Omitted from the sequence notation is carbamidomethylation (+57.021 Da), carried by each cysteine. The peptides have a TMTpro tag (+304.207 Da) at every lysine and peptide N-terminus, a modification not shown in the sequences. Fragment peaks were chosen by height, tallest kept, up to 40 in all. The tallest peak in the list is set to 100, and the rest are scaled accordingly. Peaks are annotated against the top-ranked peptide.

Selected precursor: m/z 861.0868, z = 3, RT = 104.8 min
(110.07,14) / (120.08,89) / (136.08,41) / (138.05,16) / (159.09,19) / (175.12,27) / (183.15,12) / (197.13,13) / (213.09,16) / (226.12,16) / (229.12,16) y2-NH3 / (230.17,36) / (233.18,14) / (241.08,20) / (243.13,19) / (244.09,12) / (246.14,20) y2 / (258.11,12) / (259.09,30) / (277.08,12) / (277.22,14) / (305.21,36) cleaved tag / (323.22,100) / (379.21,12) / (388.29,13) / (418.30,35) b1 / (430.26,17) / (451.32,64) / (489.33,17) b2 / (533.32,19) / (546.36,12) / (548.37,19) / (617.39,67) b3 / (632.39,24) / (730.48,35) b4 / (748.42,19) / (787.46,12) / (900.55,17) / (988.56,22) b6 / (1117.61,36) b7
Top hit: IAQLEEELEEEQSNM(ox)ELLN
ID confidence: highly likely
Elemental formula: C102[13C]7H178N24[15N]2O43S
Theoretical neutral mass: 2580.2437 Da
Error: -2.0 ppm
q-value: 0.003
Protein's organism: Homo sapiens
Residues the ladder does not order: L8-L17, L18-N19

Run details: The material is from Homo sapiens. Enzyme: trypsin. Mass spectrometer Orbitrap Exploris 480, fragmentation HCD.